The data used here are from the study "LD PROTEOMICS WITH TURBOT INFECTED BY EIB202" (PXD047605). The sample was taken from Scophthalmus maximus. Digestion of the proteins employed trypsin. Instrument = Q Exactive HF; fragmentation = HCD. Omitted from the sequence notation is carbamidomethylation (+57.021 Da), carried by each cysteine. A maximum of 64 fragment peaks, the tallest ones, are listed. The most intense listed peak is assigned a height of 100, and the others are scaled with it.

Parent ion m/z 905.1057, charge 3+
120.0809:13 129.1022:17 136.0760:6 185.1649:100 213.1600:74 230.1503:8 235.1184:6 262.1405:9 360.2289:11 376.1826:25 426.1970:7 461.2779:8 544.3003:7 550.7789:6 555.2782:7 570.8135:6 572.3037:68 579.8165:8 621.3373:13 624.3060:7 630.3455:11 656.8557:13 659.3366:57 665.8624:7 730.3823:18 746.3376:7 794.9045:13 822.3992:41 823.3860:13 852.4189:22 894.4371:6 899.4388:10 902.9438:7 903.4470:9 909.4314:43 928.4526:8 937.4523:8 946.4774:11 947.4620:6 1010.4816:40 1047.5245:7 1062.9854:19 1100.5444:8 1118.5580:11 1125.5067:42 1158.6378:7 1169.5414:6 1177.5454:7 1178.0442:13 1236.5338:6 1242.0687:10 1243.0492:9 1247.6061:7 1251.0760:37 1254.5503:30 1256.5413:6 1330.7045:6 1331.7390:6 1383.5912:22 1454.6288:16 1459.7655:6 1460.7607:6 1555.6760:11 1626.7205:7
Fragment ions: 262.1405 is y2 +DK; 376.1826 is y3 +N; 572.3037 is y5 +PV; 659.3366 is y6 +S; 822.3992 is y7 +Y; 909.4314 is y8 +S; 1010.4816 is y9 +T; 1125.5067 is y10 +D; 1254.5503 is y11 +E; 1383.5912 is y12 +E; 1454.6288 is y13 +A; 1555.6760 is y14 +T; 1626.7205 is y15 +A; 1177.5454 is y21^2; 1251.0760 is y22^2 +F; 213.1600 is b2 +IV; 360.2289 is b3 +F; 461.2779 is b4 +T; 544.3003 is b9^2; 1158.6378 is b10 +A; 579.8165 is b10^2; 630.3455 is b11^2 +T; 665.8624 is b12^2 +A; 1459.7655 is b13 +E; 730.3823 is b13^2; 794.9045 is b14^2 +E; 852.4189 is b15^2 +D; 902.9438 is b16^2 +T; 129.1022 is y1-H2O; 555.2782 is y5-NH3; 1236.5338 is y11-H2O; 1242.0687 is y22-H2O^2; 570.8135 is b10-H2O^2; 621.3373 is b11-H2O^2; 656.8557 is b12-H2O^2; 894.4371 is b16-NH3^2; 937.4523 is b17-H2O^2; 185.1649 is a2; 230.1503 is int(TK); 235.1184 is int(PH); 426.1970 is int(PVND); 120.0809 is imm(F); 136.0760 is imm(Y); 903.4470 is b16^2 iso1; 1178.0442 is y21^2 iso1; 1460.7607 is b13 iso1
Call: IVFTKPHYTATAEEDTSYSPVNDK, near certain
Formula: C121H181N29O42 | Monoisotopic mass: 2712.2919 Da | Mass error: +1.2 ppm | Cleavages seen: 16 of 23 | Order not shown by the fragments: I1-V2, K5-T9, P20-V21, D23-K24